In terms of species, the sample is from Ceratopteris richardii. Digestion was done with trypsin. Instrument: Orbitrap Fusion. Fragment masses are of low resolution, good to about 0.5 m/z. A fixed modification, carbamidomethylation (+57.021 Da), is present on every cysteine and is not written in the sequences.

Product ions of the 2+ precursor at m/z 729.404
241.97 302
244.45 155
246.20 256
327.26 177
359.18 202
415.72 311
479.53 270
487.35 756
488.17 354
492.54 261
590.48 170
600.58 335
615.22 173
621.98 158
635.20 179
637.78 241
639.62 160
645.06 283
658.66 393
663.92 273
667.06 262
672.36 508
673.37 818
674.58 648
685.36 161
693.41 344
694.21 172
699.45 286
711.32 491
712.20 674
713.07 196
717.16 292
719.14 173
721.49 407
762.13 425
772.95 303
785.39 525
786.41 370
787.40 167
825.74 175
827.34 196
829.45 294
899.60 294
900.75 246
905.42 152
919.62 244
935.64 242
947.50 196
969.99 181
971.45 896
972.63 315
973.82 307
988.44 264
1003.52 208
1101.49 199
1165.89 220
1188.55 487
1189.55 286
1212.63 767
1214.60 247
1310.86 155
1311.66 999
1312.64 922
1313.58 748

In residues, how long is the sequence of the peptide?
Its length is 13 residues.

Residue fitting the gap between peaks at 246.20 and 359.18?
The match is leucine or isoleucine (L/I): gap 112.98, residue mass 113.08.

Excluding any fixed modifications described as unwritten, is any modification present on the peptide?
Yes - acetylation on the N-terminus.

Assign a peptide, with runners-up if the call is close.
(+42.01)-AGVSSDLLWQLVK
Probability: 0.99
Runners-up: none in contention

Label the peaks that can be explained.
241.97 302 a3
244.45 155 ?
246.20 256 y2
327.26 177 ?
359.18 202 y3
415.72 311 ?
479.53 270 ?
487.35 756 y4
488.17 354 ?
492.54 261 ?
590.48 170 ?
600.58 335 ?
615.22 173 ?
621.98 158 ?
635.20 179 ?
637.78 241 ?
639.62 160 ?
645.06 283 ?
658.66 393 ?
663.92 273 ?
667.06 262 ?
672.36 508 b7
673.37 818 y5
674.58 648 ?
685.36 161 ?
693.41 344 ?
694.21 172 ?
699.45 286 ?
711.32 491 ?
712.20 674 ?
713.07 196 ?
717.16 292 ?
719.14 173 ?
721.49 407 ?
762.13 425 ?
772.95 303 ?
785.39 525 b8
786.41 370 ?
787.40 167 ?
825.74 175 ?
827.34 196 ?
829.45 294 ?
899.60 294 y7
900.75 246 ?
905.42 152 ?
919.62 244 ?
935.64 242 ?
947.50 196 ?
969.99 181 ?
971.45 896 b9
972.63 315 b9+i
973.82 307 ?
988.44 264 ?
1003.52 208 ?
1101.49 199 y9
1165.89 220 ?
1188.55 487 y10
1189.55 286 y10+i
1212.63 767 b11
1214.60 247 ?
1310.86 155 ?
1311.66 999 b12
1312.64 922 b12+i
1313.58 748 ?

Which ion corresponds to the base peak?
m/z 1311.66 is assigned as b12, that is, the first 12 residues (AGVSSDLLWQLV), charge 1+.